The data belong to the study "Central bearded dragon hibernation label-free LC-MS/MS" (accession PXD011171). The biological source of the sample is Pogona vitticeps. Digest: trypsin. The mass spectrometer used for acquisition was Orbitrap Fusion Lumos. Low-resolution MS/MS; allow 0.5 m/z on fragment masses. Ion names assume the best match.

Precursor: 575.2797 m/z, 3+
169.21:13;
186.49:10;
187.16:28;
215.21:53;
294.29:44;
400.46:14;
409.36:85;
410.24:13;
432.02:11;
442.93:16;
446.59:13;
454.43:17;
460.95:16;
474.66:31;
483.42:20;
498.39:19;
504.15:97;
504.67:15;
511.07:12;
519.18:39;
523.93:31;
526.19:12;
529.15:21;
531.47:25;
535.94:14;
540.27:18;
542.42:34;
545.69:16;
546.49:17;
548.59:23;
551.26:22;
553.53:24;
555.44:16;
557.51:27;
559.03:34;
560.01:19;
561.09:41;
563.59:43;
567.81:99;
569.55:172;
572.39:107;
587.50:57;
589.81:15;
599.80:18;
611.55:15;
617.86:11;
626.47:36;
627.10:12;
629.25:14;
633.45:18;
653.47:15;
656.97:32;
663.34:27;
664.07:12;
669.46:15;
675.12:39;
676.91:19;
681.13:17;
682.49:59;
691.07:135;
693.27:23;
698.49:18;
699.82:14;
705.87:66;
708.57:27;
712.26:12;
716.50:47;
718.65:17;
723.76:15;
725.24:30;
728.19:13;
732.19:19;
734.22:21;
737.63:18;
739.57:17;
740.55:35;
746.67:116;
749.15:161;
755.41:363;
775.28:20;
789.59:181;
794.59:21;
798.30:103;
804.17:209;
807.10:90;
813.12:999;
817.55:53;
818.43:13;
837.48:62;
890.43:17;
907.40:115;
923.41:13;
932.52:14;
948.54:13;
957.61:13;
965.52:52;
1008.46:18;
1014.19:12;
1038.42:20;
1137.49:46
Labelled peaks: y5 587.50; y5^2 294.29; y6 716.50; y7 817.55; y7^2 409.36; y9^2 548.59; y10^2 626.47; y11^2 691.07; y12^2 755.41; y12^3 504.15; y13^2 813.12; b2 215.21; b7 907.40; b9 1137.49; b13^2 789.59; y12-18^2 746.67; y13-18^2 804.17; a2 187.16; y7 M+1 818.43
Peptide matches:
1. VDEERYDTEARVNK: 0.99
Mass error: -0.0 ppm
Matched intensity: 53%
Backbone bonds with an ion: 9 of 13
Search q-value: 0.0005